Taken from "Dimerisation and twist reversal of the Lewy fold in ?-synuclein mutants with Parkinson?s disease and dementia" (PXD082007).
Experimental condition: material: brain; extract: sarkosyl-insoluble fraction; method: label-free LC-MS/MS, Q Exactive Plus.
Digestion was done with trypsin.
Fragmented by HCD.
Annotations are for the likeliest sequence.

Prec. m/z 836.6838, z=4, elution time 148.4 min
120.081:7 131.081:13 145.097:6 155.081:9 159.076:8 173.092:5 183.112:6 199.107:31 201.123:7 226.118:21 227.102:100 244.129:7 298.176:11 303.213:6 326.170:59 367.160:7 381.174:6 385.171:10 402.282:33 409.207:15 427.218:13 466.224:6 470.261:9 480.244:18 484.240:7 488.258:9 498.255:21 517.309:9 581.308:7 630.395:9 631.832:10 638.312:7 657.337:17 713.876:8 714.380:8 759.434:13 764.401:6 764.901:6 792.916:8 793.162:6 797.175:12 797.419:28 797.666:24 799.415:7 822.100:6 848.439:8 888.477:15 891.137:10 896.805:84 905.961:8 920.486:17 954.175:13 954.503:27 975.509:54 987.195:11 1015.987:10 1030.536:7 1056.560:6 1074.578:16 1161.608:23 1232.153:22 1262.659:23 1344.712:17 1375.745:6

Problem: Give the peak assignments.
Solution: 131.081 -> a2; 145.097 -> int(TA-CO); 155.081 -> int(PG); 159.076 -> b2; 173.092 -> int(TA); 183.112 -> int(VT-H2O); 199.107 -> int(PE-CO); 201.123 -> int(VT); 226.118 -> int(APG); 227.102 -> int(PE); 303.213 -> y2; 326.170 -> int(PEV); 367.160 -> b4-H2O; 385.171 -> b4; 402.282 -> y3; 427.218 -> int(PEVT); 466.224 -> b5-H2O; 484.240 -> b5; 488.258 -> y8^2; 498.255 -> int(PEVTA); 517.309 -> y4; 581.308 -> y10^2; 630.395 -> y5; 631.832 -> y11^2; 638.312 -> b7-H2O; 759.434 -> y6; 888.477 -> y7; 896.805 -> y24^3; 920.486 -> y25^3; 954.175 -> y26^3; 954.503 -> y26^3 13C; 975.509 -> y8; 987.195 -> y27^3; 1056.560 -> y9-H2O; 1074.578 -> y9; 1161.608 -> y10; 1232.153 -> y21^2; 1262.659 -> y11; 1344.712 -> y24^2; 1375.745 -> y12

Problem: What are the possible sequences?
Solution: SAPEVTAPGAPAYRVLMEQLTSVSEELDVRK
Probability correct: 0.99